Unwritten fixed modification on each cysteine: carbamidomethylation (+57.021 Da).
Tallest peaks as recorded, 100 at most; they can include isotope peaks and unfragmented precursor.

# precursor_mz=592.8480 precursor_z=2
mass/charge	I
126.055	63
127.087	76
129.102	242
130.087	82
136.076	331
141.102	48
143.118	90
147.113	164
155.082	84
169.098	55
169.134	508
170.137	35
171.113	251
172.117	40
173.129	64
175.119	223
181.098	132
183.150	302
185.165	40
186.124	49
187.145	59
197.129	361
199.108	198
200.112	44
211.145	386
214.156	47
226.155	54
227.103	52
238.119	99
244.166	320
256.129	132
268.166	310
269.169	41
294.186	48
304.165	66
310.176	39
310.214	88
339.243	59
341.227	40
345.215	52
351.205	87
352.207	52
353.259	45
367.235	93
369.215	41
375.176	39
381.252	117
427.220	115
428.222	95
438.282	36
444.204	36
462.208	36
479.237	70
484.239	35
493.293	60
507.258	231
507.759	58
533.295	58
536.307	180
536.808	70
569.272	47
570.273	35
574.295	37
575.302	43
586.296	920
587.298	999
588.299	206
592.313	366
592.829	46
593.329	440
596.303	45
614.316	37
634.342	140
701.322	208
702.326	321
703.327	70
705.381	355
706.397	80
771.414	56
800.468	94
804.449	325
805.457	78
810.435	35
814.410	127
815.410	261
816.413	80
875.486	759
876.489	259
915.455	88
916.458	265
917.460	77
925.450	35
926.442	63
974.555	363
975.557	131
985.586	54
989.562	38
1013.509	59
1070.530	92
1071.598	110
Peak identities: 147.113 y1+ +K, 244.166 y2+ +P, 345.215 y3+ +T, 533.295 y5+ +TS, 634.342 y6+ +T, 705.381 y7+ +A, 804.449 y8+ +V, 875.486 y9+ +A, 974.555 y10+ +V, 1071.598 y11+ +P, 536.307 y11++, 211.145 b2+ +LP, 310.214 b3+ +V, 381.252 b4+ +A, 129.102 y1-H2O+, 130.087 y1-NH3+, 226.155 y2-H2O+, 183.150 a2+, 367.235 internal-PVAV, 536.808 y11++ isotope, 805.457 y8+ isotope, 876.489 y9+ isotope, 975.557 y10+ isotope
Sequence: LPVAVATTSTPK (prob. 0.99)
Formula: C53H93N13O17 | Monoisotopic mass: 1183.6812 Da | Precursor error: +0.2 ppm | Matched intensity: 32% | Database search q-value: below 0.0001 | From protein: Uncharacterized protein (A0A8R1WMT9) | Precursor neutral mass: 1183.681 Da | Residues the ladder does not order: T8-S9
Likely also present: LGPTLDPANER (2+), giving 171.113 b2+, 175.119 y1+, 268.166 b3+, 304.165 y2+, 369.215 b4+, 586.296 y5+, 701.322 y6+, 814.410 y7+, 915.455 y8+

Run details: Sample species: Bombyx mori. Experimental condition: material: whole animal; time: pupa, day 3 post-pupation; stage: pupa. Protease for the digest: trypsin. MS/MS on Orbitrap Exploris 480, fragmentation by HCD.